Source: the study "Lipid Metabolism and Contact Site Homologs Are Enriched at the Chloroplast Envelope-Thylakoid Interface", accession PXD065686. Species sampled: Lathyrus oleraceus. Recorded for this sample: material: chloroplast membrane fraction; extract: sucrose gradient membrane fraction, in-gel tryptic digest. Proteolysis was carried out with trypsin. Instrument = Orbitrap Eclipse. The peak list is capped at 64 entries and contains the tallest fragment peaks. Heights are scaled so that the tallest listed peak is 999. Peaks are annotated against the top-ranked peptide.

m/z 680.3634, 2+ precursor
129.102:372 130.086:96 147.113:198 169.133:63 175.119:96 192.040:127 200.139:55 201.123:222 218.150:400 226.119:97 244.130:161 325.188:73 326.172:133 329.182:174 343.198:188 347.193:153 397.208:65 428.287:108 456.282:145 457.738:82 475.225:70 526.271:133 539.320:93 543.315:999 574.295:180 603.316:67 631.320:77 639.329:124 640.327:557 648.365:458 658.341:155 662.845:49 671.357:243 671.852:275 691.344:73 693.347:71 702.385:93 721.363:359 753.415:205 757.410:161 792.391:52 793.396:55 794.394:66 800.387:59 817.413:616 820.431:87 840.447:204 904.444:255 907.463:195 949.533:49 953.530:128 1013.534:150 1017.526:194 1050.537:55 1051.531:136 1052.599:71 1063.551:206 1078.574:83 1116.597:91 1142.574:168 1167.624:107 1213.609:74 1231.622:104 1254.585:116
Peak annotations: y1-H2O = 129.102 | y1-NH3 = 130.086 | y1 = 147.113 | y2-H2O = 200.139 | y2-NH3 = 201.123 | y2 = 218.150 | b2-H2O = 226.119 | b2 = 244.130 | b3-H2O = 325.188 | b3-NH3 = 326.172 | y3-H2O = 329.182 | b3 = 343.198 | y3 = 347.193 | int PVEA = 397.208 | a4 = 428.287 | b4 = 456.282 | b8²⁺ = 457.738 | int DVIM[Oxidation] = 475.225 | b5-CH4SO = 539.320 | y5 = 543.315 | b5 = 603.316 | y6-H2O = 640.327 | prec-CH4SO²⁺ = 648.365 | y6 = 658.341 | prec-H2O²⁺ = 671.357 | prec-NH3²⁺ = 671.852 | b6 = 702.385 | b7-CH4SO = 753.415 | y7 = 757.410 | b7-NH3 = 800.387 | b7 = 817.413 | y8-CH4SO = 840.447 | y8 = 904.444 | b9-CH4SO = 949.533 | y9-CH4SO = 953.530 | b9 = 1013.534 | y9 = 1017.526 | y10-CH4SO = 1052.599 | b10-CH4SO = 1078.574 | y10 = 1116.597 | b10 = 1142.574 | y11-CH4SO = 1167.624 | b11 = 1213.609 | y11 = 1231.622
Best candidate: KDVIM[Oxidation]VDPVEAK
Confidence: confident
Chemical formula: C59H102N14O20S | Matched intensity: 78% | Bonds covered: 11 of 11 | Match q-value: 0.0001 | Species: Pisum sativum | Order taken from the database: none